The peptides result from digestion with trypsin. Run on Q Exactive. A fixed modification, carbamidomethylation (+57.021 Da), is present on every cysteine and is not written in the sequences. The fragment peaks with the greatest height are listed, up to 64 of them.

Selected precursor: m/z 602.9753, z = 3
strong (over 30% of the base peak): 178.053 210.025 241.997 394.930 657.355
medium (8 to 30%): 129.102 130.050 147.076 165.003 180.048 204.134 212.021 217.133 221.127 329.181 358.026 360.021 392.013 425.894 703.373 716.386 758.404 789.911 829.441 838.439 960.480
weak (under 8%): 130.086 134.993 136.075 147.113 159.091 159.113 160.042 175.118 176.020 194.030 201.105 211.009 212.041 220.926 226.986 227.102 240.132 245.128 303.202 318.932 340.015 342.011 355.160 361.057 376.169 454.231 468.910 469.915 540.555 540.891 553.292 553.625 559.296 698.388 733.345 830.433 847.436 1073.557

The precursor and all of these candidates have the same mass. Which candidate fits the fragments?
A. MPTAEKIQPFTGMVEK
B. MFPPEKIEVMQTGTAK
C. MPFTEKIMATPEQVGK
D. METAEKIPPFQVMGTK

It's C: MPFTEKIMATPEQVGK. b and y ion matches: 3 for A, 4 for B, 13 for C and 3 for D.

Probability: 0.99
Peak annotations:
m/z 657.36: y6
m/z 129.10: y1-18
m/z 829.44: y8
m/z 329.18: y6(2+)
m/z 960.48: y9
m/z 789.91: y14(2+)
m/z 758.40: y7
m/z 838.44: y15(2+)
m/z 204.13: y2
m/z 1073.56: y10
m/z 355.16: internal PEQ
m/z 559.30: y15(3+)
m/z 147.11: y1
m/z 454.23: internal PEQV
m/z 303.20: y3
m/z 130.09: y1-17
m/z 201.11: a2
m/z 376.17: b3
m/z 847.44: b7